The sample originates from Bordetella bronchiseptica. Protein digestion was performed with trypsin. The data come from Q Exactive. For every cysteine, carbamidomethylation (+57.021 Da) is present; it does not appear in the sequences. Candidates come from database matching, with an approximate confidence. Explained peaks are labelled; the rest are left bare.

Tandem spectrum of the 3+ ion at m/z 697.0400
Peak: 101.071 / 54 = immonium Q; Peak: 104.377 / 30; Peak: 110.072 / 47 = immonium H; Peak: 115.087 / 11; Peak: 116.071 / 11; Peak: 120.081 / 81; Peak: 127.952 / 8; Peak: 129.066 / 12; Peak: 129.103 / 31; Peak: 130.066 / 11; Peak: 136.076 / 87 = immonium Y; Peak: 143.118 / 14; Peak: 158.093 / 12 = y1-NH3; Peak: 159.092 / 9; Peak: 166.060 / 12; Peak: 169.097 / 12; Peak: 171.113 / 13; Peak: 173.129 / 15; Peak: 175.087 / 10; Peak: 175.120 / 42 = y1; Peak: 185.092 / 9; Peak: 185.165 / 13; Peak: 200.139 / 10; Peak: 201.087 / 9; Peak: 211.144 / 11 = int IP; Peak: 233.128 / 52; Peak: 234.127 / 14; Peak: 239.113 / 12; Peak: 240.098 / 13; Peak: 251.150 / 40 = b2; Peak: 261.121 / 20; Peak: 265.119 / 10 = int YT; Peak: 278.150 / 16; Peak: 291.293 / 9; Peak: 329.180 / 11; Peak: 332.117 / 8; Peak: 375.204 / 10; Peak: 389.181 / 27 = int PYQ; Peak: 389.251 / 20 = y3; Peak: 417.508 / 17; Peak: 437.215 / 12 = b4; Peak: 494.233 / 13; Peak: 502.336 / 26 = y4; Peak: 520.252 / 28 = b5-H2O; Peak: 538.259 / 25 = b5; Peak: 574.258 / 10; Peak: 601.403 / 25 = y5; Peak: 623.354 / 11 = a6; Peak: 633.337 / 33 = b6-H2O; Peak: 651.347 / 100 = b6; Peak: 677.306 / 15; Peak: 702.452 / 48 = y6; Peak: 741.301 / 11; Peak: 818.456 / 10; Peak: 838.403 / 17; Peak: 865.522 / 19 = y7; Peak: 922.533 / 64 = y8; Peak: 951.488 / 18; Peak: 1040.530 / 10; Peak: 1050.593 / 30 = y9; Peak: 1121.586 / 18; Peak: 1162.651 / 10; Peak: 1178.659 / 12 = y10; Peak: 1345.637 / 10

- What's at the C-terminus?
  The residue is arginine (R).

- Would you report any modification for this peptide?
  Negative.

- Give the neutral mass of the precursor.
  The neutral mass is 2088.098 Da, from (m/z − 1.00728) × 3.

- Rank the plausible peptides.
  LHGETIPYQQGYTVLTLR [confident]

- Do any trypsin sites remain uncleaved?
  Missed cleavages: none.

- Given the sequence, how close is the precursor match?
  The calculated m/z is 697.0407, so the error is -1.1 ppm.

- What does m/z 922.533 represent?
  The ion observed at m/z 922.533 is y8. It represents the last 8 residues (GYTVLTLR), charge 1+.

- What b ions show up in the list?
  b2, b4, b5 and b6.